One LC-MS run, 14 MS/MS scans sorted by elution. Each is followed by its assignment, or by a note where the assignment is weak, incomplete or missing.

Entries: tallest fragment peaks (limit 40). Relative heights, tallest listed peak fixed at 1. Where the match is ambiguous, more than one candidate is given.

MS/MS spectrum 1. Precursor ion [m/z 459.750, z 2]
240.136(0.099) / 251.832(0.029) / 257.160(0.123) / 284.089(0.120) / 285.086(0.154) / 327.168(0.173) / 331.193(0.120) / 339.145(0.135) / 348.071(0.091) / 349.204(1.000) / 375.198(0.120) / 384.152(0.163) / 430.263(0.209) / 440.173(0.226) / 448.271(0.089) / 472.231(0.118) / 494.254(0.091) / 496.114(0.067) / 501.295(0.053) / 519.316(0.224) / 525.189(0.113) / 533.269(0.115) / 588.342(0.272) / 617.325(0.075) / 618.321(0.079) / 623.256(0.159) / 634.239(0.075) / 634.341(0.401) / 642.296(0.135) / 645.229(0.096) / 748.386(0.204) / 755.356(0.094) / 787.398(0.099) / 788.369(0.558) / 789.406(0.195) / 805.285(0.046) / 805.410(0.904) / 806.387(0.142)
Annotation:
m/z 257.160: a3
m/z 331.193: y3-H2O
m/z 349.204: y3
m/z 430.263: y4-H2O
m/z 448.271: y4
m/z 501.295: y5-H2O
m/z 519.316: y5
m/z 617.325: y6-NH3
m/z 634.341: y6
m/z 748.386: y7
m/z 755.356: b8-NH3
m/z 787.398: y8-H2O
m/z 788.369: y8-NH3
m/z 805.410: y8
Call: LGNN[+0.9840]AVTTK
Confidence: 95%
Lower-ranked matches: LGN[+0.9840]NAVTTK [5%]

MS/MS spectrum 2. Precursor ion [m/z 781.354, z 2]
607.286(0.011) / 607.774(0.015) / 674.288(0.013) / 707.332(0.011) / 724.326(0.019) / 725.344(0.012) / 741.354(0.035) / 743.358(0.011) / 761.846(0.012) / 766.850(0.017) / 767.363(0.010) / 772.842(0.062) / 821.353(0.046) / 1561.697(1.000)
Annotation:
m/z 607.286: y10^2
m/z 724.326: y12^2
m/z 741.354: y6
m/z 772.842: precursor-NH3^2
m/z 821.353: b7
m/z 1561.697: precursor
Call: NSFSNRN[+0.9840]SYTTNR
Confidence: 75%
Lower-ranked matches: NSFSN[+0.9840]RNSYTTNR [10%]; another sequence or form [15%]

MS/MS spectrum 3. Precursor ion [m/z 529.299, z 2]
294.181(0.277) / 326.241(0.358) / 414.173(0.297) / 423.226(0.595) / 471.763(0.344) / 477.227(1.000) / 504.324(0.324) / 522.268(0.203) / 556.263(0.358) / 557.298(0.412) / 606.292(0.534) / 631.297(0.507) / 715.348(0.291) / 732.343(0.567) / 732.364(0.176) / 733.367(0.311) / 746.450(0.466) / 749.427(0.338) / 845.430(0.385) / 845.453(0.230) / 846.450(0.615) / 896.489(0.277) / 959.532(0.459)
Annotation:
m/z 326.241: b3
m/z 423.226: y9^2
m/z 477.227: y5
m/z 556.263: y6-H2O
m/z 631.297: y7
m/z 732.343: y8
m/z 845.430: y9
Call: VLITGPN[+0.9840]GTGK
Confidence: 70%
Lower-ranked matches: another sequence or form [30%]

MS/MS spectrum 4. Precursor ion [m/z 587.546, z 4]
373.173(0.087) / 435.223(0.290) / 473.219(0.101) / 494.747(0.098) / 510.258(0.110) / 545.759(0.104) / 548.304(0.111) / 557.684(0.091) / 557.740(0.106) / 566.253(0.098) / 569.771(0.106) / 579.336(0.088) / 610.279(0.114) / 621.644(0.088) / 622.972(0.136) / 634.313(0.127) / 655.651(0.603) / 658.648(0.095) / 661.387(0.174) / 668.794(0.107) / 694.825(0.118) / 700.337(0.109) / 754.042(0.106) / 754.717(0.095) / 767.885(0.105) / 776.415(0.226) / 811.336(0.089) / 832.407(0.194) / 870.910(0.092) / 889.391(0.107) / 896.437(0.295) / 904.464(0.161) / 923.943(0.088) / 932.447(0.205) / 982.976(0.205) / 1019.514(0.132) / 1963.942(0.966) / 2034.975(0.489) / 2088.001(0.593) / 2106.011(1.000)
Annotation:
m/z 373.173: internal ATAE
m/z 435.223: y4
m/z 510.258: y9^2
m/z 548.304: y5
m/z 569.771: y10-H2O^2
m/z 621.644: y16^3
m/z 661.387: y6
m/z 776.415: y7
m/z 896.437: y15^2
m/z 904.464: y8
m/z 1019.514: y9
m/z 1963.942: y17
m/z 2034.975: y18
m/z 2088.001: y19-H2O
m/z 2106.011: y19
Call: AGLAATAESYKQHN[+0.9840]QDLINSSK
Confidence: 85%
Lower-ranked matches: AGLAATAESYKQHNQ[+0.9840]DLINSSK [10%]

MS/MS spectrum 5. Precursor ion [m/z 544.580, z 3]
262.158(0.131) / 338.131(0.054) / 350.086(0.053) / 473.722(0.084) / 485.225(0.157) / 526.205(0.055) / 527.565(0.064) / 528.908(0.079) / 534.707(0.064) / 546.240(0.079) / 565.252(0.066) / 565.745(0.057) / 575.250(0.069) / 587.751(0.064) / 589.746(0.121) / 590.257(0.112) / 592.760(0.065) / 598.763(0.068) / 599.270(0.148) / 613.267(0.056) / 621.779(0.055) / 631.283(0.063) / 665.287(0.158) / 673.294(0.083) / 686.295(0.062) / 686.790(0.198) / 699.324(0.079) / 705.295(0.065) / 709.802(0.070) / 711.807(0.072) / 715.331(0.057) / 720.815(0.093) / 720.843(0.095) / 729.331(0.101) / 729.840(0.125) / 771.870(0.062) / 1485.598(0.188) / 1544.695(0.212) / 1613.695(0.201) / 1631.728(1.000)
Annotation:
m/z 338.131: b3
m/z 589.746: y11-NH3^2
m/z 720.815: y13-NH3^2
m/z 729.331: y13^2
m/z 1485.598: b14
m/z 1544.695: y14
m/z 1631.728: precursor
Call: SSYVPLVANDSAENK plus a calcium ion in place of two protons (+37.947 Da), site not determined
Confidence: 25%
Lower-ranked matches: another sequence or form [75%]

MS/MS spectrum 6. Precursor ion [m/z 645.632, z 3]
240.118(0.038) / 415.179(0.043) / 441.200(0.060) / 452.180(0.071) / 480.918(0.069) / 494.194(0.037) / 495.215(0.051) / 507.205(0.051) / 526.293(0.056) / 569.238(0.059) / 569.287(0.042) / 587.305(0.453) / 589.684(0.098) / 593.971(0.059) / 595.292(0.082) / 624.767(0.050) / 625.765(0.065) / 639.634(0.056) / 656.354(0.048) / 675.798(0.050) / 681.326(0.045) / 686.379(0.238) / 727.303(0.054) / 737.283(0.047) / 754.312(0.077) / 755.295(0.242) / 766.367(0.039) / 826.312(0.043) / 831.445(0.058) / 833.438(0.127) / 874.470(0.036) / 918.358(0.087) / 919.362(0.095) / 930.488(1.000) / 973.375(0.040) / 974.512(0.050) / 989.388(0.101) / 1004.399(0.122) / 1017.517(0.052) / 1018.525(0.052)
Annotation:
m/z 441.200: internal PVDE
m/z 494.194: b9-H2O^2
m/z 569.238: b5
m/z 569.287: y5-H2O
m/z 587.305: y5
m/z 639.634: precursor-H2O^3
m/z 686.379: y6
m/z 727.303: a7
m/z 737.283: b7-H2O
m/z 755.295: b7
m/z 833.438: y7
m/z 918.358: b8
m/z 919.362: b8 M+1
m/z 930.488: y8
m/z 1017.517: y9
m/z 1018.525: y9 M+1
Call: THENSAN[+0.9840]YSPFVPVDEK
Confidence: 75%
Lower-ranked matches: THEN[+0.9840]SANYSPFVPVDEK [5%]; THENSANYSPFVPVDEK picked at isotope +1 [5%]

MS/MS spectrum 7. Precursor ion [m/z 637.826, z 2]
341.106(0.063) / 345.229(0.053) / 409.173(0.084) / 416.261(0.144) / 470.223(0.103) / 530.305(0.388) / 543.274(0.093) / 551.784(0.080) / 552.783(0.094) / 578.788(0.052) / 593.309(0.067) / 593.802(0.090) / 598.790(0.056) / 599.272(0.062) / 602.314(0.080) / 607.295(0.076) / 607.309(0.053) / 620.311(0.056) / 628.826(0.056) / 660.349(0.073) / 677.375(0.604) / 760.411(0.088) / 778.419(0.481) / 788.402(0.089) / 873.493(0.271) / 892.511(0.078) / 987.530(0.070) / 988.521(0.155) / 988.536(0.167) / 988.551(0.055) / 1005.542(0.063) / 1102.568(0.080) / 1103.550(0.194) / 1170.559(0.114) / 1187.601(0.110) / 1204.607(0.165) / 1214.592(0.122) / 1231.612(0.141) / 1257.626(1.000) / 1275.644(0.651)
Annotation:
m/z 345.229: y3
m/z 416.261: y4
m/z 530.305: y5
m/z 543.274: y10-NH3^2
m/z 551.784: y10^2
m/z 593.309: y11-H2O^2
m/z 593.802: y11-NH3^2
m/z 602.314: y11^2
m/z 628.826: precursor-H2O^2
m/z 660.349: y6-NH3
m/z 677.375: y6
m/z 760.411: y7-H2O
m/z 778.419: y7
m/z 873.493: y8-H2O
m/z 987.530: y9-H2O
m/z 988.521: y9-NH3
m/z 1005.542: y9
m/z 1102.568: y10
Call: ATD[-18.0106]NLTFNAGLR
Confidence: 50%
Lower-ranked matches: AT[-18.0106]DNLTFNAGLR [25%]; another sequence or form [25%]

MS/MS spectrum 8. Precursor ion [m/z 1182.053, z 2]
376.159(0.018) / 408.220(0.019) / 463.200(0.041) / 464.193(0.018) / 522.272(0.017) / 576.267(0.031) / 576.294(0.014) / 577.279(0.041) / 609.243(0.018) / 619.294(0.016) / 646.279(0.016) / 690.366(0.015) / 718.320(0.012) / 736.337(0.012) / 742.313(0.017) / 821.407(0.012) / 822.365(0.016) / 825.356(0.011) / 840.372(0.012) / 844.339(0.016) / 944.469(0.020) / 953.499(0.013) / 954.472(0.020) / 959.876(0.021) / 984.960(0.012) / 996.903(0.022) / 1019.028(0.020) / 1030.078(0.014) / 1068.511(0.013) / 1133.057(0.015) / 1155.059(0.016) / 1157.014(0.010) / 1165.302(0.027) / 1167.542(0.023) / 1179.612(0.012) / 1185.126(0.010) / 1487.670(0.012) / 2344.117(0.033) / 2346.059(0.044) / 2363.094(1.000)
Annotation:
m/z 408.220: y3
m/z 463.200: b4
m/z 522.272: y4
m/z 576.267: b5
m/z 646.279: b6-NH3
m/z 736.337: y7-NH3
m/z 822.365: y8-H2O
m/z 840.372: y8
m/z 1068.511: y10
m/z 1167.542: b11
m/z 1487.670: y14
m/z 2363.094: precursor
Call: NANYISGGVQYGAN[+0.9840]LSSGSNNFK
Confidence: 85%
Lower-ranked matches: another sequence or form [15%]

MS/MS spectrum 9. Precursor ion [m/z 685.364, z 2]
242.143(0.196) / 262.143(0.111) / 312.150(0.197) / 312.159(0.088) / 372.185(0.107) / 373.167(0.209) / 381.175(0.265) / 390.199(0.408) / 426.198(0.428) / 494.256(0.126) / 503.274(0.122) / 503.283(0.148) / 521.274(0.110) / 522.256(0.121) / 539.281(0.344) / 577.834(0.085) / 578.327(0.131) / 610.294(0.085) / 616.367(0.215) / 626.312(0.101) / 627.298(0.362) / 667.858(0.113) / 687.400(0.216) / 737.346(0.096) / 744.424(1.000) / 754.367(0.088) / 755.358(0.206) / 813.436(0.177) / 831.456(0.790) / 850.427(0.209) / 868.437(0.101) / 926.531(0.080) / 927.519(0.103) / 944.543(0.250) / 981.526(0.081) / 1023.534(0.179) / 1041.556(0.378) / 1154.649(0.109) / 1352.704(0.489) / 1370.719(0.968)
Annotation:
m/z 262.143: y2
m/z 312.159: b3
m/z 372.185: y3-H2O
m/z 373.167: y3-NH3
m/z 390.199: y3
m/z 426.198: b4
m/z 503.283: y4
m/z 521.274: b5-H2O
m/z 522.256: b5-NH3
m/z 539.281: b5
m/z 577.834: y11-NH3^2
m/z 616.367: y5
m/z 626.312: b6
m/z 687.400: y6
m/z 737.346: b8-NH3
m/z 744.424: y7
m/z 754.367: b8
m/z 813.436: y8-H2O
m/z 831.456: y8
m/z 850.427: b9-NH3
m/z 926.531: y9-H2O
m/z 927.519: y9-NH3
m/z 944.543: y9
m/z 1041.556: y10-NH3
m/z 1154.649: y11-NH3
Call: T[-18.0106]DLNLSGALIQDK
Confidence: 55%
Lower-ranked matches: TD[-18.0106]LNLSGALIQDK [30%]

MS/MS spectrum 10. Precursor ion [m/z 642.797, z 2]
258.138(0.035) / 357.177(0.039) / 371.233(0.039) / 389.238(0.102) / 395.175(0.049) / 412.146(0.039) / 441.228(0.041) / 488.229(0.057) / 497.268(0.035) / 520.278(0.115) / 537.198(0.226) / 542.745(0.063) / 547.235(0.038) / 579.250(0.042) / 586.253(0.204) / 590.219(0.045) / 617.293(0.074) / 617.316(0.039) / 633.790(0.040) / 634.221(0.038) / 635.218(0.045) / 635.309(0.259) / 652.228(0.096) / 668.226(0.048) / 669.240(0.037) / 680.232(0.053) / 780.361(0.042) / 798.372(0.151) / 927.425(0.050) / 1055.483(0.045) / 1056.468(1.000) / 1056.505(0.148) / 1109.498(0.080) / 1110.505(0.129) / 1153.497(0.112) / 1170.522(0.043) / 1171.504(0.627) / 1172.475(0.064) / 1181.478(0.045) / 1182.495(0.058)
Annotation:
m/z 371.233: y3-H2O
m/z 389.238: y3
m/z 520.278: y4
m/z 537.198: internal DQ[-17.0265]FY
m/z 586.253: y9^2
m/z 617.293: y5-H2O
m/z 633.790: precursor-H2O^2
m/z 635.309: y5
m/z 780.361: y6-H2O
m/z 798.372: y6
m/z 927.425: y7-H2O
m/z 1056.468: y8
m/z 1153.497: y9-H2O
m/z 1171.504: y9
Call: IDQ[-17.0265]FYDMIEK
Confidence: 60%
Lower-ranked matches: another sequence or form [40%]

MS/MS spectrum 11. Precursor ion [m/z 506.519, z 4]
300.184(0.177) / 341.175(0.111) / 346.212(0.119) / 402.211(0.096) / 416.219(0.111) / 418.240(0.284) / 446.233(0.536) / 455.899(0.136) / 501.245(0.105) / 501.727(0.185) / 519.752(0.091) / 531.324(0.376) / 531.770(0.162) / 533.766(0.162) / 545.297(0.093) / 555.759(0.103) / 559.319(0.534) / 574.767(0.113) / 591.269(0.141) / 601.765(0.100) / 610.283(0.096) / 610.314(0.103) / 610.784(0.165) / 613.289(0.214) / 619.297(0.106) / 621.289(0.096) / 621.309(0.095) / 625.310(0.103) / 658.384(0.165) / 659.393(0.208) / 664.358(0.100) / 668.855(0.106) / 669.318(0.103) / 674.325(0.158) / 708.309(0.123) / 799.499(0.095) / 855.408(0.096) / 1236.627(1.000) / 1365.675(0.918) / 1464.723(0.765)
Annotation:
m/z 346.212: y3
m/z 418.240: a4
m/z 446.233: b4
m/z 531.324: a5
m/z 531.770: y9-H2O^2
m/z 555.759: b10^2
m/z 559.319: b5
m/z 610.314: y11-NH3^2
m/z 658.384: b6
m/z 669.318: b12^2
m/z 674.325: y12-H2O^2
m/z 799.499: y7
m/z 1236.627: y11
m/z 1365.675: y12
m/z 1464.723: y13
Call: TRTSLVEGVENILNLQAK and a calcium ion in place of two protons (+37.947 Da), position not fixed by the fragments
Confidence: 40%
Lower-ranked matches: another sequence or form [60%]

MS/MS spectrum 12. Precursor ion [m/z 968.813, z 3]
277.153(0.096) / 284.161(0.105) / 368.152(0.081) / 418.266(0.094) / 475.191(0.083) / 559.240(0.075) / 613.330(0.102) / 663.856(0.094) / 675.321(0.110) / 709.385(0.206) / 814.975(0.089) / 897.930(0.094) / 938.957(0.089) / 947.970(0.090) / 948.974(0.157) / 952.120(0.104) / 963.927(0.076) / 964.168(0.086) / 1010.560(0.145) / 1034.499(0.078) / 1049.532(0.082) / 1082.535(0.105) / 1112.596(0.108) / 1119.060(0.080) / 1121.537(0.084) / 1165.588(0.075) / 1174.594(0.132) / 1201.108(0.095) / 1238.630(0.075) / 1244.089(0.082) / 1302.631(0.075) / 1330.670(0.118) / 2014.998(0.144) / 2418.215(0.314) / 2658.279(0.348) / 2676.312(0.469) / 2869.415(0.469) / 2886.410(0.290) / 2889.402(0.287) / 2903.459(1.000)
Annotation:
m/z 277.153: b2
m/z 418.266: y4
m/z 613.330: y11^2
m/z 663.856: y12^2
m/z 709.385: y6
m/z 938.957: b16-H2O^2
m/z 947.970: b16^2
m/z 1010.560: y9
m/z 1244.089: b21^2
Call: YLTNVLMHSLQN[+0.9840]YTNTSTIQYGLTK
Confidence: 15%
Lower-ranked matches: YLTNVIMHSLQN[+0.9840]YTNTSTIQYGLTK [15%]; YLTN[+0.9840]VLMHSLQNYTNTSTIQYGLTK [10%]; YLTNVLMHSLQ[+0.9840]NYTNTSTIQYGLTK [10%]; another sequence or form [50%]

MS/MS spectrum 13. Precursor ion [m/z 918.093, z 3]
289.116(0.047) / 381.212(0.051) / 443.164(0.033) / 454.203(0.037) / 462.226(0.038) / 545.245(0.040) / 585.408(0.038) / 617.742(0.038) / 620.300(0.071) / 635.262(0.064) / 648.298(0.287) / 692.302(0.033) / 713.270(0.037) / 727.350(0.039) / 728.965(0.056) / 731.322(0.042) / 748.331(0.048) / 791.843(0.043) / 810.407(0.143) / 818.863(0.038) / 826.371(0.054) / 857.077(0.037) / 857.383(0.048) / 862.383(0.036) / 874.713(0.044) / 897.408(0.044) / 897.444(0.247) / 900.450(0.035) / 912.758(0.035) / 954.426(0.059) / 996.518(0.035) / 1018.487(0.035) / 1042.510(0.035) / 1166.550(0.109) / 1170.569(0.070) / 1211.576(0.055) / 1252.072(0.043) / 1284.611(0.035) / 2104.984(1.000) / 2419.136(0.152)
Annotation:
m/z 381.212: y3
m/z 620.300: y12-H2O^2
m/z 648.298: b6
m/z 727.350: b7-H2O
m/z 810.407: y7
m/z 897.444: y8
m/z 900.450: y17^2
m/z 996.518: y9
m/z 1166.550: y22^2
m/z 1170.569: y11
m/z 2104.984: y20
m/z 2419.136: y23
Call: DAFSNLPADDNSLISSSVSGSWVFSK with a sodium ion in place of a proton (+21.982 Da) (unlocalised)
Confidence: 40%
Lower-ranked matches: another sequence or form [60%]

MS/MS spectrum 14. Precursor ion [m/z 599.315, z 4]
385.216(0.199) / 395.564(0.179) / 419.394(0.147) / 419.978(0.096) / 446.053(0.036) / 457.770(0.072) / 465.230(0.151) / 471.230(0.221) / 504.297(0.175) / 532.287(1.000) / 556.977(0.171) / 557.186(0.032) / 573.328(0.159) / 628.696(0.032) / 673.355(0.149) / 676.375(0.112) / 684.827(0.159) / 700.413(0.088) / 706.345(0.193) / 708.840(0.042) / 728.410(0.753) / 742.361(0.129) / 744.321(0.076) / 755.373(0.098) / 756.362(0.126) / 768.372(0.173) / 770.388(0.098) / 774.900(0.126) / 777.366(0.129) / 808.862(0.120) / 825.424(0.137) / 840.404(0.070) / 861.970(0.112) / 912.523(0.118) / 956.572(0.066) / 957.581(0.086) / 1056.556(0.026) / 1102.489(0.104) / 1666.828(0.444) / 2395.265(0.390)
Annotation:
m/z 385.216: b3
m/z 532.287: b4
m/z 573.328: y5
m/z 700.413: a6
m/z 706.345: y13^2
m/z 728.410: b6
m/z 768.372: y15-H2O^2
m/z 777.366: y15^2
m/z 825.424: y16-NH3^2
m/z 912.523: b8
m/z 1666.828: y16
Call: RLDFPVLAAPAVTFGDITEVPK with a calcium ion in place of two protons (+37.947 Da); the site is not settled
Confidence: 40%
Lower-ranked matches: another sequence or form [60%]

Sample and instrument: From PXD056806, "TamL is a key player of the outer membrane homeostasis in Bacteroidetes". The sample material stems from Flavobacterium johnsoniae. Sample conditions: medium: CYE medium. Peptides were generated by digestion with trypsin. Spectra were acquired on timsTOF Pro.